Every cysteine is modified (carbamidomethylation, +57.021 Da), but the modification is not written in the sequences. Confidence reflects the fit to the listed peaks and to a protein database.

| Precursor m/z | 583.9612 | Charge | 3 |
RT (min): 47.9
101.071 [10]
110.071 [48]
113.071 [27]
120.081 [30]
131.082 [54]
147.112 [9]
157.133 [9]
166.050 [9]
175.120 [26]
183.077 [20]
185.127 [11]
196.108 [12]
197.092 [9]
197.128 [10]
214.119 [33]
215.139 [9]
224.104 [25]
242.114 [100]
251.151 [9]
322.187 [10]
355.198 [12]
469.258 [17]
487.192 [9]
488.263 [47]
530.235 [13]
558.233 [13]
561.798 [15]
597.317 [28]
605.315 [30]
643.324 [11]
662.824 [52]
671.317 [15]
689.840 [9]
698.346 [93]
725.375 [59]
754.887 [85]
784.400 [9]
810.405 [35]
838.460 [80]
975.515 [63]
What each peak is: 175.120: y1 +R, 322.187: y2 +F, 469.258: y3 +F, 597.317: y4 +Q, 725.375: y5 +Q, 838.460: y6 +L, 975.515: y7 +H, 488.263: y7++, 561.798: y8++ +F, 605.315: y9++ +S, 662.824: y10++ +D, 698.346: y11++ +A, 754.887: y12++ +L, 242.114: b2 +[Acetyl]-AQ, 355.198: b3 +L, 810.405: y13-NH3++, 224.104: b2-H2O, 214.119: a2, 157.133: int LA-CO, 185.127: int LA, 251.151: int HL, 487.192: int DSFH, 101.071: immonium Q, 110.071: immonium H, 120.081: immonium F
Candidates:
* [Acetyl]-AQLADSFHLQQFFR: 99%
Molecular formula: C81H116N22O22
Calculated monoisotopic mass: 1748.8635 Da
Matched intensity: 80%
Backbone bonds with an ion: 12 of 13
Protein: Spectrin alpha chain, non-erythrocytic 1 (SPTAN1, Q13813)
Observed mass: 1748.862 Da
Order not shown by the fragments: A1-Q2

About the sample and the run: The sample analysed here came from Homo sapiens. Protein cleavage by trypsin. Fragmentation technique: HCD.